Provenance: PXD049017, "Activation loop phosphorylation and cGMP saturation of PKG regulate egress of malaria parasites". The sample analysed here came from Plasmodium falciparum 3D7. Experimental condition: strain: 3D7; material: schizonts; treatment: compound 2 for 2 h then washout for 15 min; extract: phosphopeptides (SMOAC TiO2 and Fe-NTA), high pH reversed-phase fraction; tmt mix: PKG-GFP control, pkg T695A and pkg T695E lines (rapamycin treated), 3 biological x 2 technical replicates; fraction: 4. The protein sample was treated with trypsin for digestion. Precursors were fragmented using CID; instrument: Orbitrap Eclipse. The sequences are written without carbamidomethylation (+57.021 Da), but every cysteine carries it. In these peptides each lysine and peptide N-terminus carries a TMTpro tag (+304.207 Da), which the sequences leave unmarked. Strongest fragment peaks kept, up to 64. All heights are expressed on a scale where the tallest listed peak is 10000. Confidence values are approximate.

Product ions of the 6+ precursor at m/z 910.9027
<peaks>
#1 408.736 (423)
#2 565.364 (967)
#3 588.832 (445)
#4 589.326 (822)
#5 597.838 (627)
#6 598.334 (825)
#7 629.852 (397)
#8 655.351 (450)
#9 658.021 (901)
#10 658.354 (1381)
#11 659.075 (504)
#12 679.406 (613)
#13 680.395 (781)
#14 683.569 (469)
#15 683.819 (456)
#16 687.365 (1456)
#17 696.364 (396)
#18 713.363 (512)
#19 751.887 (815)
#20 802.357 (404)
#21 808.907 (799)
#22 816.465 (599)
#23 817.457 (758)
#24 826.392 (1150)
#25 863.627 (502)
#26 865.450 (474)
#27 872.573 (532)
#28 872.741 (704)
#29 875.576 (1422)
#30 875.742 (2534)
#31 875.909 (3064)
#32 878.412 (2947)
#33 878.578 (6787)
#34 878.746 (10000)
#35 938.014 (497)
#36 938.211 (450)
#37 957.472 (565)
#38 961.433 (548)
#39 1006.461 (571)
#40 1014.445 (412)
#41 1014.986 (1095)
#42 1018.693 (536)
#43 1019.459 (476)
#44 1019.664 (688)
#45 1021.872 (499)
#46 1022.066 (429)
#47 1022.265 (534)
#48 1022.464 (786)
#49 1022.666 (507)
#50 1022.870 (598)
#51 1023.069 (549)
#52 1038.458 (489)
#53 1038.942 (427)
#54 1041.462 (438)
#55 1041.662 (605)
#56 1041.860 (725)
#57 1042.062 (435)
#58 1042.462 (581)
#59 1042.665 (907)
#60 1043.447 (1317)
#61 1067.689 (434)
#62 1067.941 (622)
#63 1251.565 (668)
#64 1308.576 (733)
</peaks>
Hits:
- ENYDKDENIS[Phospho]DDENNDDQHNNS[Phospho]DKDDDQHIHNNK (0.90)
Mods: phosphorylation on S10 and phosphorylation on S22; Calculated monoisotopic mass: 5459.3867 Da; Error: -2.6 ppm; Bonds covered: 14 of 33; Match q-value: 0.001
Identified fragments: 408.736: y4++ | 565.364: y2+ | 589.326: y7-NH3++ | 597.838: y7++ | 629.852: b5++ | 655.351: y8++ | 658.021: y11+++ | 658.354: y11+++ 13C | 679.406: y3+ | 687.365: b6++ | 696.364: y12+++ | 751.887: b7++ | 808.907: b8++ | 816.465: y4+ | 826.392: b4+ | 865.450: b9++ | 957.472: b11-H3PO4++ | 1006.461: b11++ | 1014.986: b12-H3PO4++ | 1308.576: b17-H3PO4++